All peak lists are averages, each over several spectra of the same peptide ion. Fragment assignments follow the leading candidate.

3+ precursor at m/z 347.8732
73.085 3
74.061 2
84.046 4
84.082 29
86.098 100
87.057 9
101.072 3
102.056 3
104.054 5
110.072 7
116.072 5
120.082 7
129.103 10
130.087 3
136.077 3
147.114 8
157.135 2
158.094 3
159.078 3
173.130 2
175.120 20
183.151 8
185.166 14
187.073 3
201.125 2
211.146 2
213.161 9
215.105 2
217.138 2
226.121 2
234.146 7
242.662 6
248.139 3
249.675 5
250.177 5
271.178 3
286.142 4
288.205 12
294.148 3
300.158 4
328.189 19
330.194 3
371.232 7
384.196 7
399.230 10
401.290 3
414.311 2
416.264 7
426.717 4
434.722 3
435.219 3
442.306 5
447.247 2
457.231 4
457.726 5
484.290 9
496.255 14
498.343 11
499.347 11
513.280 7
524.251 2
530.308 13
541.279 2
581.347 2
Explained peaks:
immonium Q-NH3 84.046
immonium L/I 86.098
immonium N 87.057
immonium Q 101.072
y(1)-NH3 158.094
internal DA-CO 159.078
y(1) 175.120
a(2) 185.166
internal DA 187.073
b(2) 213.161
internal VD 215.105
y(2)-NH3 271.178
internal VDA 286.142
y(2) 288.205
internal DAI 300.158
b(3) 328.189
a(4) 371.232
b(4) 399.230
y(3) 416.264
y(4)-NH3 513.280
y(4) 530.308
Peptide: LVDAINQLR (0.99)
Matched intensity: 53%
Source protein: Aspartate ammonia-lyase (aspA, P0AC38)
Residues: 163-171
Stretches of unproven order: L1-V2

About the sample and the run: Sample from Escherichia coli. These are HCD spectra.